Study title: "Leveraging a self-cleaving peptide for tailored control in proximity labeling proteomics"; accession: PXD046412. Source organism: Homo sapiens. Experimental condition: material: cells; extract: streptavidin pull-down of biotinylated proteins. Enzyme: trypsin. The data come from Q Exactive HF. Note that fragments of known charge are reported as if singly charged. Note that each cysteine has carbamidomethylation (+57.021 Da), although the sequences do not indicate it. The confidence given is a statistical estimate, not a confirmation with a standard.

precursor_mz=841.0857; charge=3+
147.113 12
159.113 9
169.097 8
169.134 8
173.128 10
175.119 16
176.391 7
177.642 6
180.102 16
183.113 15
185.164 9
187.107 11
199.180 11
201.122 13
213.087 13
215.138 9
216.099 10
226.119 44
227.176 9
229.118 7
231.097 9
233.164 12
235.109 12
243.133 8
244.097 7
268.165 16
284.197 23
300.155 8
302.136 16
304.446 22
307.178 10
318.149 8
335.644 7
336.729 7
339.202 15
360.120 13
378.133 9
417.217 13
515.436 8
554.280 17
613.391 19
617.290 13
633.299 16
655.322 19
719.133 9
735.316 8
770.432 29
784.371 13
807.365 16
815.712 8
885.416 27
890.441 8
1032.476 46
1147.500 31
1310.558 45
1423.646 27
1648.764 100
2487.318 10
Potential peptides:
  IGIIM[Oxidation]ETVPQLYDFTETHNQR (confident, 99%)
PTMs: oxidation on M5
Chemical formula: C111H173N29O36S
Theoretical neutral mass: 2520.2319 Da
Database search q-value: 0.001
Species: Homo sapiens
Precursor neutral mass: 2520.235 Da
Cleavage: one end was not made by the enzyme
Order not shown by the fragments: I1-I3, I4-V8, P9-Q10, N19-Q20
Ion assignments:
147.113 12 unknown
159.113 9 unknown
169.097 8 unknown
169.134 8 unknown
173.128 10 internal-TV-CO
175.119 16 y1
176.391 7 unknown
177.642 6 unknown
180.102 16 unknown
183.113 15 internal-TV-H2O
185.164 9 unknown
187.107 11 unknown
199.180 11 internal-II-CO
201.122 13 internal-TV
213.087 13 internal-ET-H2O
215.138 9 unknown
216.099 10 unknown
226.119 44 internal-PQ
227.176 9 internal-II
229.118 7 unknown
231.097 9 internal-ET
233.164 12 unknown
235.109 12 unknown
243.133 8 unknown
244.097 7 unknown
268.165 16 unknown
284.197 23 b3
300.155 8 unknown
302.136 16 unknown
304.446 22 unknown
307.178 10 unknown
318.149 8 unknown
335.644 7 unknown
336.729 7 unknown
339.202 15 internal-PQL
360.120 13 internal-M[Oxidation]ET-H2O
378.133 9 internal-M[Oxidation]ET
417.217 13 y3
515.436 8 unknown
554.280 17 y4
613.391 19 unknown
617.290 13 internal-PQLYD
633.299 16 unknown
655.322 19 y5
719.133 9 unknown
735.316 8 unknown
770.432 29 unknown
784.371 13 y6
807.365 16 unknown
815.712 8 unknown
885.416 27 y7
890.441 8 unknown
1032.476 46 y8
1147.500 31 y9
1310.558 45 y10
1423.646 27 y11
1648.764 100 y13
2487.318 10 unknown